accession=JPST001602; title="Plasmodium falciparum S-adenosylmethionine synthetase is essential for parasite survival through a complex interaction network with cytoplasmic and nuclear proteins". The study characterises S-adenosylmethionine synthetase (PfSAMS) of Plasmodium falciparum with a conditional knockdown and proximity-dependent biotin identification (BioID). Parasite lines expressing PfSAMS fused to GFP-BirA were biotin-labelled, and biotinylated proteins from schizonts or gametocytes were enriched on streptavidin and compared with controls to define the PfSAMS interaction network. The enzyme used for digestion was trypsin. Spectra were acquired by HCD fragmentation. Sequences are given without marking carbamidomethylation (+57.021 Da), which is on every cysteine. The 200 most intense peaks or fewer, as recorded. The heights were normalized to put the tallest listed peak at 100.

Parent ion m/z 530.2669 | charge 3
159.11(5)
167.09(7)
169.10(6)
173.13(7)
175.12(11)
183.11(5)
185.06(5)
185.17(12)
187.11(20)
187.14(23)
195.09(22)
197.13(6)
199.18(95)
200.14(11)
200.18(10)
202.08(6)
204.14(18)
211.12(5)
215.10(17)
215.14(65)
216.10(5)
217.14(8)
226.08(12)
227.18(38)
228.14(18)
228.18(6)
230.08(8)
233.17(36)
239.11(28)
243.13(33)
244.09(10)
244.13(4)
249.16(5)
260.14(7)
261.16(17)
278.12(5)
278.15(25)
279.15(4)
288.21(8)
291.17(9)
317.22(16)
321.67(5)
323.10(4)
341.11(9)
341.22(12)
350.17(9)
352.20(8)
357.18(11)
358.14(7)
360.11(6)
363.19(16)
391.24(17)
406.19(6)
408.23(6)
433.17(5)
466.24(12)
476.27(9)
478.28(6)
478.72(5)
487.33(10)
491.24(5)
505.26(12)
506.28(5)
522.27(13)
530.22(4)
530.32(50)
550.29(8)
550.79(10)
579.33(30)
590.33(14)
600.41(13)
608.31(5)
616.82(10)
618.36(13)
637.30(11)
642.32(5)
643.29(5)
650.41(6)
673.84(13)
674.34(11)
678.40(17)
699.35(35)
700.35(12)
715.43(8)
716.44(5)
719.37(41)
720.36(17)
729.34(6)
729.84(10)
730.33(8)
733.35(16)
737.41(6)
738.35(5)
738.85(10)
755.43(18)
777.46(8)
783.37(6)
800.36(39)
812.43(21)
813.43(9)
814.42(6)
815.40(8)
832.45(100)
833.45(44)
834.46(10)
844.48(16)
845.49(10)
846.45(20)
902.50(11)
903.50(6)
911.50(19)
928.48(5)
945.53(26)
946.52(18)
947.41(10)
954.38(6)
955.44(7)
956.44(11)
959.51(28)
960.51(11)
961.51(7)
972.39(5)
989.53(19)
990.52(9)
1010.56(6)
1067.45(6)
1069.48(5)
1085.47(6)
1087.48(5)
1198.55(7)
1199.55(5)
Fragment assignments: 278.15 y2, 391.24 y3, 618.36 y5, 755.43 y6, 902.50 y7, 989.53 y8, 616.82 y10²⁺, 673.84 y11²⁺, 738.35 y12²⁺, 243.13 b2, 357.18 b3, 1085.47 b9, 1198.55 b10, 260.14 y2-H2O, 550.29 y9-H2O²⁺, 550.79 y9-NH3²⁺, 608.31 y10-NH3²⁺, 729.34 y12-H2O²⁺, 729.84 y12-NH3²⁺, 954.38 b8-NH3, 1067.45 b9-H2O, 215.14 a2, 279.15 y2 13C, 674.34 y11²⁺ 13C, 903.50 y7 13C, 1199.55 b10 13C
Proposed sequence: IENDQSFHNILMK (99%)
Modifications: none; Chemical formula: C69H109N19O22S; Theoretical neutral mass: 1587.7715 Da; Precursor error: +4.6 ppm; Residues the ladder does not order: D4-Q5, M12-K13